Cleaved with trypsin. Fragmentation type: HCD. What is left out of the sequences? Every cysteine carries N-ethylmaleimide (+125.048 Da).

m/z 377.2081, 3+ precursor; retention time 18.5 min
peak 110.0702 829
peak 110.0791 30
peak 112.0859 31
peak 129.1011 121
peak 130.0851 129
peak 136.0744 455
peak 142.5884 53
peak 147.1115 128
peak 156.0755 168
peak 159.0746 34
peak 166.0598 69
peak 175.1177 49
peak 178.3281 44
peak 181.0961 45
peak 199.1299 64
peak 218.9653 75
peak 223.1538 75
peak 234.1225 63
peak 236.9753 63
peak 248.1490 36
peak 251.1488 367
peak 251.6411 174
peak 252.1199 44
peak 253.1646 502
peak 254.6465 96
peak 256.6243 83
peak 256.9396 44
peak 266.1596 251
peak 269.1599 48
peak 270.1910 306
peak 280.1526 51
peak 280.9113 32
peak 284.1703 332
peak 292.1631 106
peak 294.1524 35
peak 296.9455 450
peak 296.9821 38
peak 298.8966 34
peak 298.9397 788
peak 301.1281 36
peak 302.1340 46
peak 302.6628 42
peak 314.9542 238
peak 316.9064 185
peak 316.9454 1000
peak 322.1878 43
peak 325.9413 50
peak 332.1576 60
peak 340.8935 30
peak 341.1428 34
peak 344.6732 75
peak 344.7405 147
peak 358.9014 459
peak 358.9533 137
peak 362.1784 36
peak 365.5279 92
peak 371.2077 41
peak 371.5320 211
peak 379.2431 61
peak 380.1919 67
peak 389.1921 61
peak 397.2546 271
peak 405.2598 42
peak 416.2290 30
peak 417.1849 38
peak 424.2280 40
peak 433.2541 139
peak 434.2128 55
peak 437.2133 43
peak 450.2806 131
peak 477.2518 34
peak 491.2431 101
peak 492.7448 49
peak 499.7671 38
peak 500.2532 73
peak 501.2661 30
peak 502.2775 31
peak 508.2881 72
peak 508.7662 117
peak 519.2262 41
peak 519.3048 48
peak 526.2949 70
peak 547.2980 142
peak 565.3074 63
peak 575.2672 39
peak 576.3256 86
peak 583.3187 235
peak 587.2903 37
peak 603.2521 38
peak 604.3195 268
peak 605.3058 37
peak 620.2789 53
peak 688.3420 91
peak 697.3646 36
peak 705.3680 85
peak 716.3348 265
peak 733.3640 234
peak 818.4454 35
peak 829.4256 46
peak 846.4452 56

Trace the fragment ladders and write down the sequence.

The precursor is at m/z 377.2081, its charge is 3+, and its neutral mass is 1128.602 Da.

Starting from water plus a proton (19.018), the y series reads from the C-terminus:
y1 147.1115: +128.0937 = K
y2 284.1703: +137.0588 = H
y3 397.2546: +113.0843 = L/I
y4 526.2949: +129.0403 = E
y5 583.3187: +57.0238 = G
y6 697.3646: +114.0459 = N
What remains between the final y ion and the whole peptide (MH+)? 432.25 = a gap, not read here

b ladder, starting at 1.007 for a proton, read from the N-terminus:
b2 270.1910: +269.1837 = a gap, perhaps L/I + R
b3 433.2541: +163.0631 = Y
b4 547.2980: +114.0439 = N
b5 604.3195: +57.0215 = G
b6 733.3640: +129.0445 = E
b7 846.4452: +113.0812 = L/I
Last b ion to whole peptide (MH+, less water): 265.15 = a gap, perhaps H + K

So far the sequence reads <269.1837>YNGELHK, with masses in place of the unread parts. L stands for leucine or isoleucine, which have the same mass.

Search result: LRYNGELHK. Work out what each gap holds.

The gap of 269.1837 is LR, calculated 269.185.
Total: 1128.604 Da calculated, 1128.602 Da from the precursor.

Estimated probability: 99%
Fragment annotation:
110.07 imm H
112.09 imm R-NH3
129.10 y1-H2O
130.09 y1-NH3
136.07 imm Y
142.59 y2++
147.11 y1
199.13 y3++
223.15 LH-CO internal
251.15 LH internal
253.16 b2-NH3
254.65 y4-H2O++
266.16 y2-H2O
270.19 b2
284.17 y2
292.16 y5++
294.15 b5-NH3++
302.66 b5++
362.18 ELH-H2O internal
371.21 precursor-H2O+++
371.53 precursor-NH3+++
379.24 y3-H2O
380.19 ELH internal
397.25 y3
405.26 a3
416.23 b3-NH3
433.25 b3
434.21 RYN internal
437.21 GELH internal
499.77 y8-H2O++
500.25 y8-NH3++
508.29 y4-H2O
508.77 y8++
519.30 a4
526.29 y4
547.30 b4
565.31 y5-H2O
576.33 a5
583.32 y5
587.29 b5-NH3
604.32 b5
697.36 y6
705.37 a6
716.33 b6-NH3
733.36 b6
818.45 a7
829.43 b7-NH3
846.45 b7